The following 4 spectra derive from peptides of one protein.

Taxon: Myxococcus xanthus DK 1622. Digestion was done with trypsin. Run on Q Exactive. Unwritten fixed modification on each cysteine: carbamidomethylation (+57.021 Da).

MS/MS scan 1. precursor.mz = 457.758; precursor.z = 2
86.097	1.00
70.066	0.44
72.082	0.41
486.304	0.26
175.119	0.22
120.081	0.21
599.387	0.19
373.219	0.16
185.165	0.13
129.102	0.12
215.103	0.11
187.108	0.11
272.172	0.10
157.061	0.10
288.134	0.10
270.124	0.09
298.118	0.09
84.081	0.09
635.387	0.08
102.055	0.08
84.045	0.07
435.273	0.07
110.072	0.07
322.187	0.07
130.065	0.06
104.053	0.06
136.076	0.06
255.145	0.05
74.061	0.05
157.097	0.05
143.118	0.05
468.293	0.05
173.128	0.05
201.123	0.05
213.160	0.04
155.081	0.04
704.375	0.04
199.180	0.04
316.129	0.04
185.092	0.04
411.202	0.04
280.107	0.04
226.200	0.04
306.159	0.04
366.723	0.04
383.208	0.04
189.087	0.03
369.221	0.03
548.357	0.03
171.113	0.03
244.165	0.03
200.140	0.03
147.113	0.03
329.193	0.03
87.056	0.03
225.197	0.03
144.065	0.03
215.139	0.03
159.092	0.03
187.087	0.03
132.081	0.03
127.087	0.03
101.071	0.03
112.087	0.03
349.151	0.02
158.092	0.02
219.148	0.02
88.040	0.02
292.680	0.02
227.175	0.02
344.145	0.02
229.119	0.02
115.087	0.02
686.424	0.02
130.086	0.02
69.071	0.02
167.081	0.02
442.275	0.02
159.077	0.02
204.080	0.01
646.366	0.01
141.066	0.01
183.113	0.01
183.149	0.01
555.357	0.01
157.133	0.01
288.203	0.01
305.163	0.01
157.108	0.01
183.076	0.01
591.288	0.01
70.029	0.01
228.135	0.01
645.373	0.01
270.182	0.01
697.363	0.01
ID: EWILTPR - firm, 99%
Explained peaks: 175.119 (y1); 272.172 (y2); 373.219 (y3); 486.304 (y4); 599.387 (y5); 316.129 (b2); 157.108 (y1-H2O); 158.092 (y1-NH3); 255.145 (y2-NH3); 468.293 (y4-H2O); 298.118 (b2-H2O); 411.202 (b3-H2O); 102.055 (a1); 288.134 (a2); 199.180 (int. IL-CO); 215.139 (int. LT); 227.175 (int. IL); 70.066 (imm. P); 74.061 (imm. T); 84.045 (imm. E-H2O); 86.097 (imm. L/I); 112.087 (imm. R-NH3); 159.092 (imm. W)

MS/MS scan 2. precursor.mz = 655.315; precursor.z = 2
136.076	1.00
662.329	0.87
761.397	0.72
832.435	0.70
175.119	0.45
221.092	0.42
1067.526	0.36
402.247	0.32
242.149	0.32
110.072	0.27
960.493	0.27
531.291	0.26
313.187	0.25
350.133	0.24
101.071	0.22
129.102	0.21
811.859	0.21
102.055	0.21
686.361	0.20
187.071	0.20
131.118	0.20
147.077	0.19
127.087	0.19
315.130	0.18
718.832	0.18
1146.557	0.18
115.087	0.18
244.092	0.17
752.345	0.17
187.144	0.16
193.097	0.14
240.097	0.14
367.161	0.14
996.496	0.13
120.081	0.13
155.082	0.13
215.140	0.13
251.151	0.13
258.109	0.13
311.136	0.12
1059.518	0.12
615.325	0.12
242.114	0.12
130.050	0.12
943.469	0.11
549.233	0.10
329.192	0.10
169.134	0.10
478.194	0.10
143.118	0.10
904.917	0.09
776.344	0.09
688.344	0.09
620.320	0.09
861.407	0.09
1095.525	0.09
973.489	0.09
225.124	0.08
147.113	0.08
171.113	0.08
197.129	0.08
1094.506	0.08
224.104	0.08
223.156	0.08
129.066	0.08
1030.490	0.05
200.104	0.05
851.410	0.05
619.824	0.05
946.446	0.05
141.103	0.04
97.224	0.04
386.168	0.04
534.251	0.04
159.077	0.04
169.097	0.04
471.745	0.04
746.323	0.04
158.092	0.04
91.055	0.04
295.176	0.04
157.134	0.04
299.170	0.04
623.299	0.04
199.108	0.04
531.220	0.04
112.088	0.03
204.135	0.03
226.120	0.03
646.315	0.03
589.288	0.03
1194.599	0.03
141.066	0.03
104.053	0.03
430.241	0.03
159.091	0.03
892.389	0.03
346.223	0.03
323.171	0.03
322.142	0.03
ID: YGEQAVMEGGLR - firm, 99%
Explained peaks: 175.119 (y1); 402.247 (y4); 531.291 (y5); 662.329 (y6); 761.397 (y7); 832.435 (y8); 960.493 (y9); 1146.557 (y11); 221.092 (b2); 350.133 (b3); 478.194 (b4); 549.233 (b5); 158.092 (y1-NH3); 943.469 (y9-NH3); 471.745 (y9-H2O²⁺); 531.220 (b5-H2O); 193.097 (a2); 322.142 (a3); 646.315 (parent-H2O²⁺); 143.118 (int. AV-CO); 159.077 (int. GE-CO); 171.113 (int. AV); 187.071 (int. GE); 200.104 (int. QA); 240.097 (int. EQ-H2O); 244.092 (int. EGG); 258.109 (int. EQ); 299.170 (int. QAV); 315.130 (int. GEQ); 386.168 (int. GEQA); 101.071 (imm. Q); 102.055 (imm. E); 104.053 (imm. M); 112.088 (imm. R-NH3); 136.076 (imm. Y)

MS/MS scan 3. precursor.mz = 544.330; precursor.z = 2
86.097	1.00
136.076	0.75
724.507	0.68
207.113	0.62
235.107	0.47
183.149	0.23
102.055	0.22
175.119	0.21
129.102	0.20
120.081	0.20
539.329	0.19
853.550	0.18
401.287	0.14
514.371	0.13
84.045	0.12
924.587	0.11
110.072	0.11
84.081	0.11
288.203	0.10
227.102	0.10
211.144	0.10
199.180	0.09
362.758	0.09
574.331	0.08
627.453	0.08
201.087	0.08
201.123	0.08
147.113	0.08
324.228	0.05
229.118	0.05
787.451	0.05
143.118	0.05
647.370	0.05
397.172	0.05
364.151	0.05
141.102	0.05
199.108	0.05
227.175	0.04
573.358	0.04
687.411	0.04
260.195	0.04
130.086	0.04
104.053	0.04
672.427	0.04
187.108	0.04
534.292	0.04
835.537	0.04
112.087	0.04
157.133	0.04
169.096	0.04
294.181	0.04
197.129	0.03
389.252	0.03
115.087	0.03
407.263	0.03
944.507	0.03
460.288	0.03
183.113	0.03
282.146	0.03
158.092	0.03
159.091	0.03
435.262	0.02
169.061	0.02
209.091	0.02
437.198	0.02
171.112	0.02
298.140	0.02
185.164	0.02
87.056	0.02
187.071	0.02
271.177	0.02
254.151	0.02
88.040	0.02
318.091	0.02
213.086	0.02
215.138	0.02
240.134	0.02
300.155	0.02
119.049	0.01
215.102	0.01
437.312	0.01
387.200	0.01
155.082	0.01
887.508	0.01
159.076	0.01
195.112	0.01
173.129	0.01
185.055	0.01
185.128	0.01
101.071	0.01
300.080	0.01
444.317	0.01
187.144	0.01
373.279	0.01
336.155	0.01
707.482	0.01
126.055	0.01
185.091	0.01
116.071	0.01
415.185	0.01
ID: YAEPLLLLR - firm, 99%
Explained peaks: 175.119 (y1); 288.203 (y2); 401.287 (y3); 514.371 (y4); 627.453 (y5); 724.507 (y6); 362.758 (y6²⁺); 853.550 (y7); 924.587 (y8); 235.107 (b2); 364.151 (b3); 158.092 (y1-NH3); 271.177 (y2-NH3); 707.482 (y6-NH3); 835.537 (y7-H2O); 207.113 (a2); 336.155 (a3); 199.108 (int. EP-CO); 199.180 (int. LL-CO); 201.087 (int. AE); 209.091 (int. EP-H2O); 227.102 (int. EP); 227.175 (int. LL); 298.140 (int. AEP); 324.228 (int. PLL); 437.312 (int. PLLL); 84.045 (imm. E-H2O); 86.097 (imm. L/I); 102.055 (imm. E); 112.087 (imm. R-NH3); 136.076 (imm. Y)
Likely co-fragmented peptide: LPPPELPAELNATLR, charge 3, m/z 544.31; its peaks: 211.144 (b2); 389.252 (y3); 460.288 (y4); 534.292 (b5); 574.331 (y5); 687.411 (y6); 944.507 (b9)

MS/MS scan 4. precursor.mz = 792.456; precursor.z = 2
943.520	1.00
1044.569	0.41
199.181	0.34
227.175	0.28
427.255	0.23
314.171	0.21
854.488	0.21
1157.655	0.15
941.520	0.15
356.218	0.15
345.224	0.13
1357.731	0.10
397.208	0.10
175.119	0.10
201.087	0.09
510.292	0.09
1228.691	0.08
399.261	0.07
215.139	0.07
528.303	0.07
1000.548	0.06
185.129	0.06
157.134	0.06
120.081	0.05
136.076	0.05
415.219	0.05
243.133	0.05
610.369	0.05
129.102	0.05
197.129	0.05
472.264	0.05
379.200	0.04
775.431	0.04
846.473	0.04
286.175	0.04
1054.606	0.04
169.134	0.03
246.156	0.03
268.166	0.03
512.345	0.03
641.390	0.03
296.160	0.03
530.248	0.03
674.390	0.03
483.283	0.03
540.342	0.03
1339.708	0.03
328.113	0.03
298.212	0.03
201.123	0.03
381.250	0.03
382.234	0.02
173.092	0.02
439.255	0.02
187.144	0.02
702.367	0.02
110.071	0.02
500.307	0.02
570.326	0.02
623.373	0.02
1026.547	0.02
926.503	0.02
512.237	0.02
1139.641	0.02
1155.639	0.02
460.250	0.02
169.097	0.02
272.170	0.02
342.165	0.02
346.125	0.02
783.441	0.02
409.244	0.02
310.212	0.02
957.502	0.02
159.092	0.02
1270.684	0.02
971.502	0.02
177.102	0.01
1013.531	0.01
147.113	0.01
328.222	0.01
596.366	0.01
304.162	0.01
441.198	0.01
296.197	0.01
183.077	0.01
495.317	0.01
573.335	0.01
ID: LIEALTPATTIDVAR - firm, 99%
Explained peaks: 175.119 (y1); 246.156 (y2); 345.224 (y3); 460.250 (y4); 573.335 (y5); 674.390 (y6); 775.431 (y7); 846.473 (y8); 943.520 (y9); 472.264 (y9²⁺); 1044.569 (y10); 1157.655 (y11); 1228.691 (y12); 1357.731 (y13); 227.175 (b2); 356.218 (b3); 427.255 (b4); 540.342 (b5); 641.390 (b6); 1139.641 (y11-H2O); 570.326 (y11-H2O²⁺); 409.244 (b4-H2O); 623.373 (b6-H2O); 199.181 (a2); 328.222 (a3); 399.261 (a4); 512.345 (a5); 783.441 (parent-H2O²⁺); 157.134 (int. AL-CO); 169.097 (int. PA); 173.092 (int. AT); 183.077 (int. EA-H2O); 185.129 (int. AL); 187.144 (int. LT-CO); 197.129 (int. LT-H2O); 201.087 (int. EA); 215.139 (int. LT); 243.133 (int. IE); 268.166 (int. ALT-H2O); 286.175 (int. ALT); 296.160 (int. IEA-H2O); 314.171 (int. IEA); 415.219 (int. EALT)

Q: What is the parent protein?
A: Penicillin-binding protein 1A (MXAN_5181, Q1D1Y9).

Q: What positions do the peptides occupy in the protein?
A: EWILTPR (131-137), YGEQAVMEGGLR (262-273), LIEALTPATTIDVAR (593-607), YAEPLLLLR (646-654).

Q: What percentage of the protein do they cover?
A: 43 of the 832 residues, or 5%.